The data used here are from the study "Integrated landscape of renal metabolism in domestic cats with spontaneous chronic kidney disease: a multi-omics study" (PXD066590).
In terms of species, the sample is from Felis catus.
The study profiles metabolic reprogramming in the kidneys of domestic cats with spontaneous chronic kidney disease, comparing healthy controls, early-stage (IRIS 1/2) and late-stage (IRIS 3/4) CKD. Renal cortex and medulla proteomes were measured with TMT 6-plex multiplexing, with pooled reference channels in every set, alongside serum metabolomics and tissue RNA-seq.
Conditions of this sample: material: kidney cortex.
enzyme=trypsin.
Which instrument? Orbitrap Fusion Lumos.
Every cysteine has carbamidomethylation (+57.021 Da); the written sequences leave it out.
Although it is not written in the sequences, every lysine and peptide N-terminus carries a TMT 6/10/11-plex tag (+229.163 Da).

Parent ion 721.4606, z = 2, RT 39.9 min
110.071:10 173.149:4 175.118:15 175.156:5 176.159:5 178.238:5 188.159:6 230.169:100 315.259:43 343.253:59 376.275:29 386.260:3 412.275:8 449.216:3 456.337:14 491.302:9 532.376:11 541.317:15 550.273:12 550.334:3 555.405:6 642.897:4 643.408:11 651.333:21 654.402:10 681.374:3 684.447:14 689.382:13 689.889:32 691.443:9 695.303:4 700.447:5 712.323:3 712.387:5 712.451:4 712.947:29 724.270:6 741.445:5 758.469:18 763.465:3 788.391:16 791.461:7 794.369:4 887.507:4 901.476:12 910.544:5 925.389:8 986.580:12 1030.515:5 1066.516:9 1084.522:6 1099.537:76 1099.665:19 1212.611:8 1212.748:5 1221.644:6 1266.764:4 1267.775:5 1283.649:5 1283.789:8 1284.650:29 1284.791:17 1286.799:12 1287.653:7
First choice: IIEVPERK
Posterior probability: 80%
Alternatives: IIVEPERK, 10%
Precursor neutral mass: 1440.907 Da
Peaks accounted for, taking the likeliest candidate: 230.169: intact tag | 343.253: b1 | 315.259: a1 | 376.275: y1 | 712.947: parent-NH3++ | 1099.665: y7 | 758.469: y4 | 684.447: b4 | 456.337: b2 | 986.580: y6 | 532.376: y2 | 643.408: y3-H2O | 741.445: y4-NH3 | 910.544: b6 | 712.451: parent-H2O++ | 550.334: y7++